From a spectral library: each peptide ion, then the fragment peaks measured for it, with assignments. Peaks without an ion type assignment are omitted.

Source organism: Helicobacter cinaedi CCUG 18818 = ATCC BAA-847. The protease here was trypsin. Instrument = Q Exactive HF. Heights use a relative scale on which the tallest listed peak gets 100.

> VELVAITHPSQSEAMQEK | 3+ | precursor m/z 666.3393
101.071		3 imm. Q
102.055		8 imm. E
110.072		23 imm. H
129.102		25 y1-H2O
130.086		8 y1-NH3
143.118		4 internal VA-CO
147.113		16 y1
157.133		5 internal AI-CO
171.114		4 internal VA
185.127		5 internal AI
185.165		22 internal LV-CO
197.127		4 internal IT-H2O
201.123		70 a2
211.118		5 internal TH-CO
213.159		12 internal LV
215.140		13 internal IT
229.118		100 b2
239.114		15 internal TH
243.133		5 internal EL
258.144		10 y2-H2O
260.106		4 internal MQ
276.157		8 y2
284.196		13 internal LVA
324.194		4 b3-H2O
342.203		27 b3
352.196		5 internal ITH
385.242		4 internal VAIT
386.201		6 y3-H2O
387.189		9 y3-NH3
404.211		5 y3
423.232		7 internal AITH
494.305		6 b5-H2O
519.240		8 y9²⁺
535.250		7 y4
567.753		5 y10²⁺
600.261		5 internal PSQSEA
606.288		11 y5
627.282		8 y11-H2O²⁺
636.282		11 y11²⁺
686.806		6 y12²⁺
743.354		4 y13²⁺
743.849		5 y13²⁺+i
778.871		23 y14²⁺
822.371		8 y7
828.391		10 y15²⁺
884.956		9 y16²⁺
885.455		10 y16²⁺+i
1037.454		12 y9
1116.486		4 y10-H2O
1117.478		6 y10-NH3
1134.510		84 y10
1253.556		4 y11-H2O
1254.542		4 y11-NH3
1271.545		7 y11
1372.615		9 y12
Conf.: firm

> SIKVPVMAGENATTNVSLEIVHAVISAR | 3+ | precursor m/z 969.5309
110.072		3 imm. H
169.134		11 internal VP-CO
173.128		17 a2
175.119		8 y1
197.128		16 internal VP
200.176		2 internal KV-CO
201.123		8 b2
228.170		6 internal KV
246.156		3 y2
311.208		2 b3-H2O
316.163		2 y3-NH3
328.168		11 internal PVM
329.218		20 b3
333.188		14 y3
372.151		3 internal AGEN
377.222		9 y7²⁺
389.149		2 internal MAGE
399.205		7 internal PVMA
400.292		8 a4
410.276		27 b4-H2O
426.754		3 y8²⁺
428.287		100 b4
446.272		16 y4
456.227		2 internal PVMAG
525.337		2 b5
545.341		19 y5
547.821		2 y10²⁺
585.270		8 internal PVMAGE
616.378		32 y6
624.407		3 b6
647.877		4 y12²⁺
753.439		49 y7
804.952		3 y15²⁺
826.482		2 b8
852.505		36 y8
855.478		2 y16²⁺
948.026		4 y18²⁺
965.590		23 y9
1012.542		3 b10
1041.055		7 y20²⁺
1076.577		8 y21²⁺
1094.633		26 y10
1133.588		3 y22-NH3²⁺
1142.103		6 y22²⁺
1207.716		14 y11
1222.629		2 b24-NH3²⁺
1231.153		5 b24²⁺
1231.646		13 y24-NH3²⁺
1240.147		41 y24²⁺
1276.729		2 y12-H2O
1289.698		2 y25²⁺
1294.749		49 y12
1393.818		11 y13
1507.866		11 y14
1608.911		11 y15
1709.950		12 y16
1780.980		4 y17
Conf.: firm

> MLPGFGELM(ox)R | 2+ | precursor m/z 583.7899
102.055		4 imm. E
104.053		14 imm. M
120.081		76 imm. F
158.092		4 y1-NH3
175.119		22 y1
217.137		88 a2
245.132		10 b2
300.157		5 internal GEL
302.150		12 y5-H2O²⁺
371.240		12 y3-CH4SO
429.728		48 y8-CH4SO²⁺
435.240		11 y3
452.723		4 y8-H2O²⁺
461.726		63 y8²⁺
557.305		29 y5-CH4SO
564.285		8 y4
621.300		39 y5
704.374		39 y6-CH4SO
761.394		77 y7-CH4SO
768.369		32 y6
825.392		71 y7
858.447		100 y8-CH4SO
922.442		38 y8
Conf.: firm

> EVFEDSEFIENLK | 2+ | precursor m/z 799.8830
102.056		6 a1
120.081		100 imm. F
129.102		14 y1-H2O
130.086		5 y1-NH3
147.113		13 y1
200.140		3 internal NL-CO
201.123		77 a2
203.066		3 internal DS
211.108		12 b2-H2O
216.097		3 internal EN-CO
228.134		6 internal NL
229.118		35 b2
233.165		4 internal FI-CO
244.093		9 internal EN
249.123		28 internal FE-CO
260.197		8 y2
261.160		4 internal FI
277.118		32 internal FE
332.110		7 internal EDS
357.217		6 y3-NH3
364.150		6 internal SEF
374.133		3 internal FED-H2O
374.240		25 y3
376.188		5 b3
390.201		4 internal EFI
392.144		21 internal FED
477.235		3 internal SEFI
479.178		10 internal FEDS
485.273		9 y4-H2O
486.256		3 y4-NH3
487.222		3 b4-H2O
503.283		28 y4
616.366		21 y5
763.433		24 y6
874.461		6 y7-H2O
892.477		11 y7
979.508		21 y8
1076.534		4 y9-H2O
1077.500		5 y9-NH3
1094.536		39 y9
1205.563		6 y10-H2O
1223.578		22 y10
1370.649		17 y11
Conf.: firm